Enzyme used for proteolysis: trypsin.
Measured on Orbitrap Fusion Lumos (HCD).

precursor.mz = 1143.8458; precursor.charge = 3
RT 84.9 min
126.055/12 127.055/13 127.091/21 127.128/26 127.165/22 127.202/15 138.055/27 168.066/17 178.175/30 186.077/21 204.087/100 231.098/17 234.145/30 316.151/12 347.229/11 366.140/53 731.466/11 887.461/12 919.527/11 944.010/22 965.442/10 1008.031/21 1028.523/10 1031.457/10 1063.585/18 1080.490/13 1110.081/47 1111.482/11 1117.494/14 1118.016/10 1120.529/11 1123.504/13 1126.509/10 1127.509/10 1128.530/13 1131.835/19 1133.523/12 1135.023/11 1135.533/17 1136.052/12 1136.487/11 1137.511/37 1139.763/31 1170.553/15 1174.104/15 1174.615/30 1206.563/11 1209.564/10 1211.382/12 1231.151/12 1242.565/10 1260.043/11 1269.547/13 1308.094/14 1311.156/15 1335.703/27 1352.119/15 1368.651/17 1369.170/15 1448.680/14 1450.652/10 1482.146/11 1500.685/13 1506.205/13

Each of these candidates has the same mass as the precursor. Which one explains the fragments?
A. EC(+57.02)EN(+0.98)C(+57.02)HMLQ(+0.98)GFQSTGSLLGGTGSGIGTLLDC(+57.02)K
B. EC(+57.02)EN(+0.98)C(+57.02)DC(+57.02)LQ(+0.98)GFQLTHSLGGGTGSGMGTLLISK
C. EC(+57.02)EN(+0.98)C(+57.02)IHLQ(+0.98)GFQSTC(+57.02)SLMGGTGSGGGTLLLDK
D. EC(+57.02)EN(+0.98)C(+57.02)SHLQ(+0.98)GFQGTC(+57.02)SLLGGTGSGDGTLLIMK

Choice B (EC(+57.02)EN(+0.98)C(+57.02)DC(+57.02)LQ(+0.98)GFQLTHSLGGGTGSGMGTLLISK). Match counts for b and y ions: 3 for A, 17 for B, 3 for C and 3 for D.

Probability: 95%
Identified fragments:
- 234.15: y(2)
- 347.23: y(3)
- 731.47: y(7)
- 887.46: y(19)++
- 919.53: y(9)
- 944.01: y(20)++
- 1008.03: y(21)++
- 1063.59: y(11)
- 1110.08: y(23)++
- 1174.62: y(24)++
- 1211.38: b(9)
- 1231.15: y(25)++
- 1311.16: y(26)++
- 1335.70: y(15)
- 1368.65: y(27)++
- 1448.68: y(28)++
- 1506.21: y(29)++